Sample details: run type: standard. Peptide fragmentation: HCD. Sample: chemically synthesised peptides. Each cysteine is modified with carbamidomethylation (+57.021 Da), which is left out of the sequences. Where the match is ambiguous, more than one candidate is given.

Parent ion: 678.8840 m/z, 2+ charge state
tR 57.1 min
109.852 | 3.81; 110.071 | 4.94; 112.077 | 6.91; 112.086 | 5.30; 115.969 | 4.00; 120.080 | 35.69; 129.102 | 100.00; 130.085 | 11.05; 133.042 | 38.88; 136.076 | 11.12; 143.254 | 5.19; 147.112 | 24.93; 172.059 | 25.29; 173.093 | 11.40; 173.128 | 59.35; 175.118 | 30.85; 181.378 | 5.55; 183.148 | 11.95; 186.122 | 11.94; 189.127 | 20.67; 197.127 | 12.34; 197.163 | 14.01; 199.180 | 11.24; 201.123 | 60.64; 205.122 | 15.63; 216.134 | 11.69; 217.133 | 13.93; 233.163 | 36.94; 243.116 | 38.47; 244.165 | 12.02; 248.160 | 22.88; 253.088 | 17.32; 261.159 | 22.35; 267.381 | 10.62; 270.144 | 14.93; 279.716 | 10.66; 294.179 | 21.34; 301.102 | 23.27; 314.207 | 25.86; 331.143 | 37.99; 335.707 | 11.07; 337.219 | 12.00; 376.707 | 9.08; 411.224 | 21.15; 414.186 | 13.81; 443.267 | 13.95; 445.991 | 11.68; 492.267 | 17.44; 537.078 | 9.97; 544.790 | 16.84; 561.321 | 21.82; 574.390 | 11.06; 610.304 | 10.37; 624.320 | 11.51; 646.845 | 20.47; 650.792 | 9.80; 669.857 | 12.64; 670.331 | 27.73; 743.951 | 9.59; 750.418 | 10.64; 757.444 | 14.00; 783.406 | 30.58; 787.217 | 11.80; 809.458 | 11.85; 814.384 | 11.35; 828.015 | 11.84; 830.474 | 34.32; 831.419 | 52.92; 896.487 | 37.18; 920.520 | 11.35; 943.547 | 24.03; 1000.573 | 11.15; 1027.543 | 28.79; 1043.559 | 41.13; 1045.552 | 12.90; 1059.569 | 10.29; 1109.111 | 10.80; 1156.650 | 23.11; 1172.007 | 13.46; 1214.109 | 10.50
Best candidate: SIIFLLCVYTK
Estimated probability: 0.99
PTMs: only the fixed ones
Theoretical neutral mass: 1355.7523 Da
Precursor neutral mass: 1355.753 Da
Annotation:
ion	m/z
y1	147.112
y2	248.160
y3	411.224
y6	783.406
y7	896.487
y8	1043.559
y9	1156.650
b2	201.123
b3	314.207
y1-H2O	129.102
y1-NH3	130.085
b4-H2O	443.267
a2	173.128
immonium F	120.080
immonium C(cam)	133.042
immonium Y	136.076